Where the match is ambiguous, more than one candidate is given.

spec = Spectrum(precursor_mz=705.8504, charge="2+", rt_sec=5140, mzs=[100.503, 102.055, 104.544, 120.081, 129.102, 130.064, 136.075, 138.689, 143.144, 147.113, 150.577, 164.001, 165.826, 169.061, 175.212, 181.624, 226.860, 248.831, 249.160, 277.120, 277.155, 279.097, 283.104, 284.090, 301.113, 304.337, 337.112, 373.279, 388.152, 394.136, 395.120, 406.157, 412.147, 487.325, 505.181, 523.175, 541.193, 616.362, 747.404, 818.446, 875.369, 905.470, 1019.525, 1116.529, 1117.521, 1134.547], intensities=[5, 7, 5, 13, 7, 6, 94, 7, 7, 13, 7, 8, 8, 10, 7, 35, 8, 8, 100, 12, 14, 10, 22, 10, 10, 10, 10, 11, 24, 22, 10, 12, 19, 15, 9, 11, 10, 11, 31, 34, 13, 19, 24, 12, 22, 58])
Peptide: LYDNSAMENLLK, almost certain
Molecular formula: C61H99N15O21S
Calculated mass: 1409.6861 Da
Mass error: +0.1 ppm
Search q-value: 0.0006
Neutral mass: 1409.686 Da
Residues the ladder does not order: L1-Y2
Peak identities:
102.06,imm E
129.10,y1-H2O
136.08,imm Y
147.11,y1
249.16,a2
277.16,b2
279.10,internal YD
373.28,y3
487.33,y4
616.36,y5
747.40,y6
818.45,y7
905.47,y8
1019.53,y9
1116.53,y10-H2O
1117.52,y10-NH3
1134.55,y10

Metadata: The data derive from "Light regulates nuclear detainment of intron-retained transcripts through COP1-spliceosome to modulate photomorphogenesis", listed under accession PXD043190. The sample was obtained from Arabidopsis thaliana. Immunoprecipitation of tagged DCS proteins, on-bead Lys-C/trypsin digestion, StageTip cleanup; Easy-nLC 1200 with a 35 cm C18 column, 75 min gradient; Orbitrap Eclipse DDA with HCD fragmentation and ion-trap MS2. Proteins were digested with trypsin. The data were collected using HCD fragmentation.